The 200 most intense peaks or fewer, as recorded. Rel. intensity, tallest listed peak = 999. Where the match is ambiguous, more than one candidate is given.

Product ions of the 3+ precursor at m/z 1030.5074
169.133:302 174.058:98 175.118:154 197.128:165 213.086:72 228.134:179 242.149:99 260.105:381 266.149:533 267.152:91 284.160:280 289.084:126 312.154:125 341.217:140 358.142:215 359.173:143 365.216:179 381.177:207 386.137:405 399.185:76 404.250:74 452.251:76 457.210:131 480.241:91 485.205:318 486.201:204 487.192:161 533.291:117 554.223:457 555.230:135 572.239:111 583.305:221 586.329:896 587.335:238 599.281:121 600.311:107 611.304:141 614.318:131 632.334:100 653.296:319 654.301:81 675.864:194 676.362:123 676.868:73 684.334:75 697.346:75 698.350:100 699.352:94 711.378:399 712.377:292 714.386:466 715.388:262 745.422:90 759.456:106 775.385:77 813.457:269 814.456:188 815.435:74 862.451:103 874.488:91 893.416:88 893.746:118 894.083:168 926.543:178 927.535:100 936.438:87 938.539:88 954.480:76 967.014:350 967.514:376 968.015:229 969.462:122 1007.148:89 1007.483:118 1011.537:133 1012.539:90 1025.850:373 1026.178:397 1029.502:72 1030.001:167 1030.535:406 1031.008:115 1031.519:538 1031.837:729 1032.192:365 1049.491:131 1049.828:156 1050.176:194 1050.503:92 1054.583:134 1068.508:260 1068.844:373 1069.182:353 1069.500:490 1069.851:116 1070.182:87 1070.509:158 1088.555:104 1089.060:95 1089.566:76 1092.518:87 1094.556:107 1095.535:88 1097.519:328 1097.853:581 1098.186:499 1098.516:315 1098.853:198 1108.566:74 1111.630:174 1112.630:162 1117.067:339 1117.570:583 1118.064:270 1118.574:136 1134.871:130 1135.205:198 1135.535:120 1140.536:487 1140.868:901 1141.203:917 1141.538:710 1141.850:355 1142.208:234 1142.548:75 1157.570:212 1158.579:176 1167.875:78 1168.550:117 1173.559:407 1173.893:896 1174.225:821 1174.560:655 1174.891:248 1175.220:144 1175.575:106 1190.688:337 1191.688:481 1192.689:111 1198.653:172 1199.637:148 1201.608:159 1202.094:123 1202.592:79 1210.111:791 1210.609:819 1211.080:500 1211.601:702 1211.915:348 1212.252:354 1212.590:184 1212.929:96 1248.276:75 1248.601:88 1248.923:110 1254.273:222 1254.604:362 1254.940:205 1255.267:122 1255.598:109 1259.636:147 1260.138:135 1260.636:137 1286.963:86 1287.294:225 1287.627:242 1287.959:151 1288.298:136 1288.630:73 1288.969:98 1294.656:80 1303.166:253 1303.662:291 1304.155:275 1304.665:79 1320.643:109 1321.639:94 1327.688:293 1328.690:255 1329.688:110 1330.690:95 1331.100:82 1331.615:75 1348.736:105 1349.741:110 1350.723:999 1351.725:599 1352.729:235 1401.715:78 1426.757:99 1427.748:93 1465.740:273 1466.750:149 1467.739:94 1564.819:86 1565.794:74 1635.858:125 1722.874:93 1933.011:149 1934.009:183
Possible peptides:
  [+42.0106]-MDPVSVWGNEPLSAVDPEIHDLIEKEK | 99%
Formula: C137H213N33O46S | Error: -1.9 ppm | Share of listed intensity explained: 30% | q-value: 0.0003 | Measured neutral mass: 3088.500 Da | Order not shown by the fragments: N9-E10, P11-L12, P17-I19, K25-K27
Annotation: 1350.723 y11, 1210.609 y21 2+ isotope, 1210.111 y21 2+, 1351.725 y11 isotope, 1117.570 y20 2+ isotope, 266.149 int(PVS-H2O), 554.223 b5-H2O, 386.137 b3, 967.514 y17 2+ isotope, 967.014 y17 2+, 1117.067 y20 2+, 653.296 b6-H2O, 485.205 b4, 1303.662 y23 2+ isotope, 284.160 int(PVS), 1304.155 y23 2+ 2nd isotope, 1465.740 y12, 1118.064 y20 2+ 2nd isotope, 1303.166 y23 2+, 1352.729 y11 2nd isotope, 968.015 y17 2+ 2nd isotope, 583.305 int(PLSAVD), 358.142 a3, 675.864 y11 2+, 1934.009 y17 isotope, 487.192 int(WGNE), 1201.608 y21-NH3 2+, 1466.750 y12 isotope, 1933.011 y17, 1259.636 y22 2+, 1260.636 y22 2+ 2nd isotope, 1118.574 y20 2+ 3rd isotope, 1260.138 y22 2+ isotope, 555.230 b5-H2O isotope, 1011.537 y8, 457.210 a4, 289.084 b2, 312.154 int(DPV), 1635.858 y14, 676.362 y11 2+ isotope, 533.291 y4, 572.239 b5, 759.456 y6, 1088.555 y19 2+, 174.058 b1, 1089.060 y19 2+ isotope, 1722.874 y15, 267.152 int(PVS-H2O) isotope, 874.488 y7, 1012.539 y8 isotope, 1564.819 y13, 654.301 b6-H2O isotope, 1294.656 y23-NH3 2+, 1304.665 y23 2+ 3rd isotope, 1089.566 y19 2+ 2nd isotope, 399.185 int(DPVS), 404.250 y3, 1108.566 y20-NH3 2+, 676.868 y11 2+ 2nd isotope

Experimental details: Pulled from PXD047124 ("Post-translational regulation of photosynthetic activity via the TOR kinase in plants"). Derived from Nicotiana benthamiana. Conditions of this sample: material: leaf; treatment: vehicle (DMSO). Enzyme used for proteolysis: trypsin. Which instrument and fragmentation? Q Exactive and HCD.